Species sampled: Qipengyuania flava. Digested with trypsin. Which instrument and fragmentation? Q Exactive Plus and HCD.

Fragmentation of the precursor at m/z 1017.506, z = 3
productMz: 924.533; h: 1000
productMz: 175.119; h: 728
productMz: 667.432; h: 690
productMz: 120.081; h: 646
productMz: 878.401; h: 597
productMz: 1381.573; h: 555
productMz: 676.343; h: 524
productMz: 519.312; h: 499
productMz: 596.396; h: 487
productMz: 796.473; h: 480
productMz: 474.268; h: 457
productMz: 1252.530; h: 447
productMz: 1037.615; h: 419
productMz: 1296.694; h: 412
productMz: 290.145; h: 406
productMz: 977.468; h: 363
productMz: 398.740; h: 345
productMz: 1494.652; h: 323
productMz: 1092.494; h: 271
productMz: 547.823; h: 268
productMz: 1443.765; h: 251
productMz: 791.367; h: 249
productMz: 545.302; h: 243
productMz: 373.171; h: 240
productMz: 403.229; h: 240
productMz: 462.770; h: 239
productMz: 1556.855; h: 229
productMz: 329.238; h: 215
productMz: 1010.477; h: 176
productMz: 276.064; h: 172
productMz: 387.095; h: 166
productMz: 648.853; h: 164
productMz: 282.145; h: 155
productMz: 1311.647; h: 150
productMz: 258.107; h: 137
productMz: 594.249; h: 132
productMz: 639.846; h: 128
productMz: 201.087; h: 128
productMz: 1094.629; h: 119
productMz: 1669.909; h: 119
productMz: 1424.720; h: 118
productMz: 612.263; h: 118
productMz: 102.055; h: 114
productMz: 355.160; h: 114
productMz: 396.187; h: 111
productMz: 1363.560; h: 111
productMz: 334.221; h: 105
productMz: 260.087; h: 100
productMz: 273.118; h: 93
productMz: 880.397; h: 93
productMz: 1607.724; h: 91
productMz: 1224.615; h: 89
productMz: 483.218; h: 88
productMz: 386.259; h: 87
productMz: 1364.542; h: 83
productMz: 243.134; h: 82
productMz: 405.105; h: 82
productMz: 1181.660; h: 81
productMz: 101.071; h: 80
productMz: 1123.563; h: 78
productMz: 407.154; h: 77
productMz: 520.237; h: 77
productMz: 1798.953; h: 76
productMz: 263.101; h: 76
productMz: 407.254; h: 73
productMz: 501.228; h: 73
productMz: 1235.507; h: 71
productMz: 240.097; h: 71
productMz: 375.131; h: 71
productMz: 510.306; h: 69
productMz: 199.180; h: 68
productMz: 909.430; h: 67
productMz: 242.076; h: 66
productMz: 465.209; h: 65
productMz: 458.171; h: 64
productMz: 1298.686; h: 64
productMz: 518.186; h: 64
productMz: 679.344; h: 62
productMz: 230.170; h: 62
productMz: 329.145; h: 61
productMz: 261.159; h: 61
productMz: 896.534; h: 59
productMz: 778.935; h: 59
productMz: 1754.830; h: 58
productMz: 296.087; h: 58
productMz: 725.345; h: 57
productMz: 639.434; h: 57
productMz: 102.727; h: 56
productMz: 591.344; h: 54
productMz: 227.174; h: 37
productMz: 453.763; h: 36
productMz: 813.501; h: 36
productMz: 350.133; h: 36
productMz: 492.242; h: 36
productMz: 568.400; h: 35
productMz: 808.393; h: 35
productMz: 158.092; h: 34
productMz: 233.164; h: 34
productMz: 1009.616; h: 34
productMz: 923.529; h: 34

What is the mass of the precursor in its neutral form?
Computed: 3049.496 Da. Method: (m/z − 1.00728) × 3.

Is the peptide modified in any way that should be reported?
Yes, the following: a TMT 6/10/11-plex tag on the N-terminus and carbamidomethylation on C16.

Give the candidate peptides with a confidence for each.
[TMT6plex]-VGPLAEQLGSDFLIEC[Carbamidomethyl]DVSDMAALDR, confident

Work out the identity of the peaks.
mz,ion
101.07,imm Q
102.06,imm E
120.08,imm F
158.09,y1-NH3
175.12,y1
199.18,internal-LI-CO
201.09,internal-AE
227.17,internal-LI
230.17,tag ion
233.16,internal-FL-CO
240.10,internal-EQ-H2O
242.08,internal-GSD-H2O
243.13,internal-IE
258.11,internal-EQ
260.09,internal-GSD
261.16,internal-FL
263.10,internal-DF
273.12,y2-NH3
276.06,internal-C[Carbamidomethyl]D
290.15,y2
329.15,internal-AEQ
329.24,b1
350.13,internal-SDF
373.17,internal-LGSD
375.13,internal-C[Carbamidomethyl]DV
386.26,b2
387.10,internal-EC[Carbamidomethyl]D-H2O
396.19,y7²⁺
403.23,y3
405.11,internal-EC[Carbamidomethyl]D
407.15,internal-GSDF
474.27,y4
518.19,internal-IEC[Carbamidomethyl]D
545.30,y5
568.40,a4
596.40,b4
639.43,a5
667.43,b5
676.34,y6
791.37,y7
796.47,b6
878.40,y8
896.53,a7
924.53,b7
977.47,y9
1009.62,a8
1037.62,b8
1092.49,y10
1094.63,b9
1181.66,b10
1235.51,y11-NH3
1252.53,y11
1296.69,b11
1363.56,y12-H2O
1364.54,y12-NH3
1381.57,y12
1443.77,b12
1494.65,y13
1556.86,b13
1607.72,y14

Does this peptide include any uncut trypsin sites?
No missed sites.